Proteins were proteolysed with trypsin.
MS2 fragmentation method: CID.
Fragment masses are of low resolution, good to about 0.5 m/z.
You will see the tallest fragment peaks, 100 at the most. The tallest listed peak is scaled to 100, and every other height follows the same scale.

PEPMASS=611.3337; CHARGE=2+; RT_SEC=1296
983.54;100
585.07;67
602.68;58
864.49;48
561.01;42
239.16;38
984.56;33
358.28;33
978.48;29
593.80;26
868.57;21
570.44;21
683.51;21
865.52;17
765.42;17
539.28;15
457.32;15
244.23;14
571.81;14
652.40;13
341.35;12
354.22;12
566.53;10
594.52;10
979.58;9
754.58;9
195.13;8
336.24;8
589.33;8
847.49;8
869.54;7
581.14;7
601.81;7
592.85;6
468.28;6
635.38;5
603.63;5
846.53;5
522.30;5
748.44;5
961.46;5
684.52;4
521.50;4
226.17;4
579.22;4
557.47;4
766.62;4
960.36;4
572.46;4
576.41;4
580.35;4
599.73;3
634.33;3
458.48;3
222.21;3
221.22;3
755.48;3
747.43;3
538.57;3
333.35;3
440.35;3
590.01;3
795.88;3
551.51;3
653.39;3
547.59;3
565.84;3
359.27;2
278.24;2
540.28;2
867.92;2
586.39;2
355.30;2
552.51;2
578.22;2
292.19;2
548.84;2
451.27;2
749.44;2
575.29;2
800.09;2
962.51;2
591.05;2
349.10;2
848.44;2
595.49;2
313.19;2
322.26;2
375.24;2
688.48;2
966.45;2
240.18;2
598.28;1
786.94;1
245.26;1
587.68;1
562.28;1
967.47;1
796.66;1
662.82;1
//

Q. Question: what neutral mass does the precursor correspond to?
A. The expression (m/z − 1.00728) × 2 evaluates to 1220.653 Da.

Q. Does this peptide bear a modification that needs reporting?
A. No.

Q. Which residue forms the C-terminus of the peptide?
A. K = lysine.

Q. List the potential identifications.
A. THDNALLVNPK, probability 99%

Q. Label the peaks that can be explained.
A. {"244.23": "y2", "358.28": "y3", "457.32": "y4", "570.44": "y5", "683.51": "y6", "754.58": "y7", "868.57": "y8", "983.54": "y9", "561.01": "y10++", "239.16": "b2", "354.22": "b3", "468.28": "b4", "539.28": "b5", "652.40": "b6", "765.42": "b7", "864.49": "b8", "978.48": "b9", "226.17": "y2-H2O", "221.22": "b2-H2O", "336.24": "b3-H2O", "522.30": "b5-NH3", "634.33": "b6-H2O", "635.38": "b6-NH3", "747.43": "b7-H2O", "748.44": "b7-NH3", "846.53": "b8-H2O", "847.49": "b8-NH3", "961.46": "b9-NH3", "602.68": "parent-H2O++", "355.30": "b3 13C", "359.27": "y3 13C", "458.48": "y4 13C", "540.28": "b5 13C", "653.39": "b6 13C", "684.52": "y6 13C", "749.44": "b7-NH3 13C", "755.48": "y7 13C", "766.62": "b7 13C", "848.44": "b8-NH3 13C", "865.52": "b8 13C", "869.54": "y8 13C", "962.51": "b9-NH3 13C", "979.58": "b9 13C", "984.56": "y9 13C"}